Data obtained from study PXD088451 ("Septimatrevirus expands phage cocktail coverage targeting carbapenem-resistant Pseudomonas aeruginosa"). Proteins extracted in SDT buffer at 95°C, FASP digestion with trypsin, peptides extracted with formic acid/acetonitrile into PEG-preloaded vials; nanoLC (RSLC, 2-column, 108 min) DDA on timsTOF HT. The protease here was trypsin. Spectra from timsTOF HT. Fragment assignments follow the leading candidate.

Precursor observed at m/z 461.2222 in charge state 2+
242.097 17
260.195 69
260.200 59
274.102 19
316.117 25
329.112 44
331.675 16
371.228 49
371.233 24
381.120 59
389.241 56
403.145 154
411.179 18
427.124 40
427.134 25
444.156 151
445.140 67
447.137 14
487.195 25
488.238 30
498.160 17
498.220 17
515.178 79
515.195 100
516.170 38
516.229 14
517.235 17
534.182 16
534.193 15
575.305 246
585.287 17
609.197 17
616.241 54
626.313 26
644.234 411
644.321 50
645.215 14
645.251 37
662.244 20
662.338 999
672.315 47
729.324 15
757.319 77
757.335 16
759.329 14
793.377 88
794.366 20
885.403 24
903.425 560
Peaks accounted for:
242.097 b2-H2O
260.195 y2
274.102 int. SDA
316.117 int. DAE
331.675 y6++
371.228 y3-H2O
389.241 y3
403.145 int. SDAE
444.156 b4-H2O
445.140 b4-NH3
515.195 b5-H2O
575.305 y5
644.234 b6-H2O
644.321 y6-H2O
645.215 b6-NH3
662.244 b6
662.338 y6
757.319 b7-H2O
793.377 y7
Shortlist:
1) QMSDAELK [99%]
Modified residues: none | Formula: C37H64N10O15S | Calculated monoisotopic mass: 920.4273 Da | Precursor error: +2.7 ppm | Protein: Baseplate protein J-like barrel domain-containing protein (A0A6M4B7M4) | Neutral mass: 920.430 Da